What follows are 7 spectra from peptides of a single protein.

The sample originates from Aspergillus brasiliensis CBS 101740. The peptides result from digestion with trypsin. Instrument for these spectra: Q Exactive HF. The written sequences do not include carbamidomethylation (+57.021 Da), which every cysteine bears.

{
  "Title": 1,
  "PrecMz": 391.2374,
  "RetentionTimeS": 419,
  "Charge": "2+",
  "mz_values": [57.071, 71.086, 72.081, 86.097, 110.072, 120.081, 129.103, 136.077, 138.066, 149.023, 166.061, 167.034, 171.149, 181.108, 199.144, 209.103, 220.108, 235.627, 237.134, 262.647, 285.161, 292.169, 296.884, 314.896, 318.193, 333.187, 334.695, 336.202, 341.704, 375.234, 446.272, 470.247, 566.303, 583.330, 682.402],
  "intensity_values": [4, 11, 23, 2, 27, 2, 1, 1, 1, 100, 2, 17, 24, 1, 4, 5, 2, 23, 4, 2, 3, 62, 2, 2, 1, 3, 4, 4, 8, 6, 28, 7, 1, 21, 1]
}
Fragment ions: 72.081 imm. V | 86.097 imm. L/I | 110.072 imm. H | 171.149 a2 | 181.108 internal HA-CO | 199.144 b2 | 209.103 internal HA | 237.134 internal VH | 292.169 y5++ | 318.193 b3-H2O | 333.187 y6-NH3++ | 336.202 b3 | 341.704 y6++ | 375.234 y3 | 446.272 y4 | 566.303 y5-NH3 | 583.330 y5 | 682.402 y6
Ranked matches:
1) VVHASRL, probability 95%

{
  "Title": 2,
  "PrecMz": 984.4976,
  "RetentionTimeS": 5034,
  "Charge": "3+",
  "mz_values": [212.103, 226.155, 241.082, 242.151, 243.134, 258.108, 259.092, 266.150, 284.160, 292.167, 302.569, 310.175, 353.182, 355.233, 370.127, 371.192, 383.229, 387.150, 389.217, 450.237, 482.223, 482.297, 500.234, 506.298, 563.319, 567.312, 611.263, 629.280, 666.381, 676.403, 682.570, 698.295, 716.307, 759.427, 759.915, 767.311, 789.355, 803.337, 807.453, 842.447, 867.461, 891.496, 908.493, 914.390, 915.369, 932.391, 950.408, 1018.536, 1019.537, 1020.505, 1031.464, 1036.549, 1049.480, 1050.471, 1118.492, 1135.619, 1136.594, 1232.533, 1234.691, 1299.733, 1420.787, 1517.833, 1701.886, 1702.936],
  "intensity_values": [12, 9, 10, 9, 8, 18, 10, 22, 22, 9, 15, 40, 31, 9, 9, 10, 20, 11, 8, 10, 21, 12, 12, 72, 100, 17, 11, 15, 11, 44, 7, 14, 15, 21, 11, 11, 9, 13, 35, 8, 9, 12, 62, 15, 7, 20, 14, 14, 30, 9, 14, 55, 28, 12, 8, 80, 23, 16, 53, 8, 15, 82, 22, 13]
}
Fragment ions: 212.103 internal NP | 241.082 internal EE-H2O | 242.151 internal LQ | 243.134 b2 | 258.108 internal QE | 259.092 internal EE | 266.150 internal PSV-H2O | 284.160 internal PSV | 292.167 y2-H2O | 310.175 y2 | 353.182 b3-H2O | 371.192 b3 | 383.229 internal PSVV | 387.150 internal QEE | 482.223 b4-H2O | 482.297 internal PSVVV | 500.234 b4 | 506.298 y4 | 563.319 y5 | 567.312 internal PSPSVV | 611.263 b5-H2O | 629.280 b5 | 676.403 y6 | 698.295 b6-H2O | 716.307 b6 | 759.427 y14++ | 803.337 b7 | 807.453 y7 | 842.447 y16-H2O++ | 908.493 y8 | 932.391 b8-H2O | 950.408 b8 | 1018.536 y9-H2O | 1019.537 y9-NH3 | 1031.464 b9-H2O | 1036.549 y9 | 1049.480 b9 | 1118.492 b10-H2O | 1135.619 y10 | 1232.533 b11-H2O | 1234.691 y11 | 1420.787 y13 | 1517.833 y14
Ranked matches:
1) ELQEESSFVSNPSPSVVVQTMLGPVYK, probability 99%

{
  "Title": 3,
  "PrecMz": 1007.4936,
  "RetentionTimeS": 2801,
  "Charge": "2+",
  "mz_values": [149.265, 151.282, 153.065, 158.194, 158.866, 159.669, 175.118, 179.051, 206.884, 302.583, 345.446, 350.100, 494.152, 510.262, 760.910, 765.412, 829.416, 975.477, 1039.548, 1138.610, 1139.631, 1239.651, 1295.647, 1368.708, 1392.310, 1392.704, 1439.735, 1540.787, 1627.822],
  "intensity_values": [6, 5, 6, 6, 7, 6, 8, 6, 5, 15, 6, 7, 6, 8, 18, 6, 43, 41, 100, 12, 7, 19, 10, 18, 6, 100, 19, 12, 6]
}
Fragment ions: 175.118 y1 | 829.416 y6 | 1039.548 y8 | 1138.610 y9 | 1239.651 y10 | 1368.708 y11 | 1439.735 y12 | 1540.787 y13 | 1627.822 y14
Ranked matches:
1) AGGNSSTAETVPIPCHFIR, probability 99%

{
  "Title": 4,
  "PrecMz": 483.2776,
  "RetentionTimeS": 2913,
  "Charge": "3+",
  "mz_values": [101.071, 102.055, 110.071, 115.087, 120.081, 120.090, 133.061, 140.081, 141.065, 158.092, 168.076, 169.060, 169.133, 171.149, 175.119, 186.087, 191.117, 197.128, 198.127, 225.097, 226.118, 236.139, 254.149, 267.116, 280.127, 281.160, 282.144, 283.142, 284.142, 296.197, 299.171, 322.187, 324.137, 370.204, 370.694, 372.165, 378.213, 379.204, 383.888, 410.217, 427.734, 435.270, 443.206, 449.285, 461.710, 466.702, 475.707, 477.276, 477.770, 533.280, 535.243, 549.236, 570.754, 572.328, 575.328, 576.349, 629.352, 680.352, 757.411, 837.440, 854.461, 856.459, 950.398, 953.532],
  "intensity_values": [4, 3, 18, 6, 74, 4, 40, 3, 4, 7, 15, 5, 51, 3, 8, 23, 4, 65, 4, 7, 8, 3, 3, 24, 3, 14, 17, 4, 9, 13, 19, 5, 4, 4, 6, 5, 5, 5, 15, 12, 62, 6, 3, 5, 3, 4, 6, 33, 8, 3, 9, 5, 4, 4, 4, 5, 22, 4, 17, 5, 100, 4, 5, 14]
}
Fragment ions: 101.071 a1 | 110.071 imm. H | 120.081 imm. F | 158.092 a2 | 168.076 b2-H2O | 169.060 b2-NH3 | 169.133 internal PV-CO | 175.119 y1 | 186.087 b2 | 197.128 internal PV | 226.118 internal PQ | 281.160 b3-H2O | 282.144 b3-NH3 | 283.142 internal PQG | 296.197 internal PVV | 299.171 b3 | 322.187 y2 | 370.694 y6-NH3++ | 378.213 b4-H2O | 379.204 y6++ | 383.888 y10+++ | 427.734 y7++ | 435.270 y3 | 533.280 internal PQGHL | 572.328 y4 | 575.328 y10++ | 576.349 b6-H2O | 629.352 y5 | 680.352 internal PQGHLF | 757.411 y6 | 837.440 y7-NH3 | 854.461 y7 | 953.532 y8
Ranked matches:
1) QGLPVVPQGHLFR, probability 99%

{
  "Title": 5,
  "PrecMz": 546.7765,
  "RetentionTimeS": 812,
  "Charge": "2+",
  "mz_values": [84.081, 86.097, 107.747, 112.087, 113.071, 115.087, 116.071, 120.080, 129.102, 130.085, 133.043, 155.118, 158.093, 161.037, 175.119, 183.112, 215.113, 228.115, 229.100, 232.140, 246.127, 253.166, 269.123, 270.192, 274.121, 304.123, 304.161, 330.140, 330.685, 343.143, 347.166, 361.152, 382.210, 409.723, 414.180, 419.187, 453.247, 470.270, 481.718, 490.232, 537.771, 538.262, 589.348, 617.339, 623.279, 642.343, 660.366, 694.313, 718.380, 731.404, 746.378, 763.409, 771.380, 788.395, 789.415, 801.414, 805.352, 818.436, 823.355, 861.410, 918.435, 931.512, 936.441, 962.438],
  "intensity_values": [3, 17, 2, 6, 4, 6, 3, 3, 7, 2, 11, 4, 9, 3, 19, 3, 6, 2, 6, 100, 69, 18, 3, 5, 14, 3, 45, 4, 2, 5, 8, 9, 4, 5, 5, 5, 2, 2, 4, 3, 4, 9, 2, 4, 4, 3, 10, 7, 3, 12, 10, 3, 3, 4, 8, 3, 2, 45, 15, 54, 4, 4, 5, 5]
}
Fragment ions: 86.097 imm. L/I | 112.087 imm. R-NH3 | 120.080 imm. F | 158.093 y1-NH3 | 175.119 y1 | 215.113 y2-NH3 | 232.140 y2 | 253.166 b2-NH3 | 270.192 b2 | 330.140 y3-NH3 | 347.166 y3 | 382.210 b3-NH3 | 453.247 b4-NH3 | 470.270 b4 | 481.718 y8-NH3++ | 490.232 y8++ | 537.771 precursor-H2O++ | 538.262 precursor-NH3++ | 589.348 a5 | 617.339 b5 | 623.279 y5 | 694.313 y6 | 746.378 b6 | 805.352 y7-H2O | 823.355 y7 | 861.410 b7 | 918.435 b8 | 962.438 y8-NH3
Ranked matches:
1) IREAFEDGR, probability 99%
Another precursor seems to contribute: CLSALKDER [z=2] - 274.121 b2 | 304.161 y2 | 361.152 b3 | 419.187 y3 | 660.366 y5 | 731.404 y6 | 788.395 b7 | 818.436 y7

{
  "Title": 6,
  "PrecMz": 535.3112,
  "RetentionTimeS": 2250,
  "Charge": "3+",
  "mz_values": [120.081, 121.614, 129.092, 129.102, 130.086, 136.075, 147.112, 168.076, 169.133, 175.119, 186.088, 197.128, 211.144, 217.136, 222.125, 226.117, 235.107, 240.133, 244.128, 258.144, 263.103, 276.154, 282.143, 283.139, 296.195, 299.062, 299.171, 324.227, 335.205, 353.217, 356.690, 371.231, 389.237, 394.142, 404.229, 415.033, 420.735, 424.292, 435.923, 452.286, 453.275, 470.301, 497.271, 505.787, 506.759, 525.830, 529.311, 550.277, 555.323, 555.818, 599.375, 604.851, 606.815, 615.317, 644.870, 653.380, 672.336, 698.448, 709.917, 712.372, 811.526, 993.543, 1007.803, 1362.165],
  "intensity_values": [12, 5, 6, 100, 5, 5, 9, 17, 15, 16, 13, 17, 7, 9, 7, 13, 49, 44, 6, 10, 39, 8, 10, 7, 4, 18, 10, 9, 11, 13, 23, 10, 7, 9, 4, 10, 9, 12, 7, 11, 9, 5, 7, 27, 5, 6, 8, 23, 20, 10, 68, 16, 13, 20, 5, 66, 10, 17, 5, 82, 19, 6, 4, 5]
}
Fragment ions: 120.081 imm. F | 168.076 b2-H2O | 175.119 y1 | 186.088 b2 | 282.143 b3-NH3 | 283.139 internal PQG | 296.195 y4++ | 299.171 b3 | 435.923 y11+++ | 497.271 y8-NH3++ | 505.787 y8++ | 529.311 precursor-H2O+++ | 555.323 y9++ | 604.851 y10++ | 644.870 y11-NH3++ | 653.380 y11++ | 709.917 y12++ | 993.543 y8-NH3
Ranked matches:
1) QGLPVVPQGHLFRR, probability 99%

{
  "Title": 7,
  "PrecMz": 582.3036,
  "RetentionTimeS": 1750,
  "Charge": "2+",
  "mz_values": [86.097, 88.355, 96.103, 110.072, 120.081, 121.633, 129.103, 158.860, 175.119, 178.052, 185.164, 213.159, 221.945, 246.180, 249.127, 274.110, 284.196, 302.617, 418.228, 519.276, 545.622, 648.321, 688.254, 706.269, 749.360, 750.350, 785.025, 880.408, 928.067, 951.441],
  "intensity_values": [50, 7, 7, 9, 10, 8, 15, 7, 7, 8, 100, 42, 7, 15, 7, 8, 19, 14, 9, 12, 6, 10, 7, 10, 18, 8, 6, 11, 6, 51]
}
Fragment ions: 86.097 imm. L/I | 129.103 y1-H2O | 185.164 a2 | 213.159 b2 | 246.180 y2 | 284.196 b3 | 418.228 y4 | 519.276 y5 | 648.321 y6 | 749.360 y7 | 880.408 y8 | 951.441 y9
Ranked matches:
1) LVAMTETGDVK, probability 99%

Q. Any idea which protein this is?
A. Translation initiation factor 5A-like N-terminal domain-containing protein (ASPBRDRAFT_29489, A0A1L9ULJ6).

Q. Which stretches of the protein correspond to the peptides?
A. AGGNSSTAETVPIPCHFIR (384-402), ELQEESSFVSNPSPSVVVQTMLGPVYK (439-465), LVAMTETGDVK (478-488), QGLPVVPQGHLFR (489-501), QGLPVVPQGHLFRR (489-502), IREAFEDGR (503-511), VVHASRL (532-538).

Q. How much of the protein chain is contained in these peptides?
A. They account for 87 of the protein's 538 residues (16%).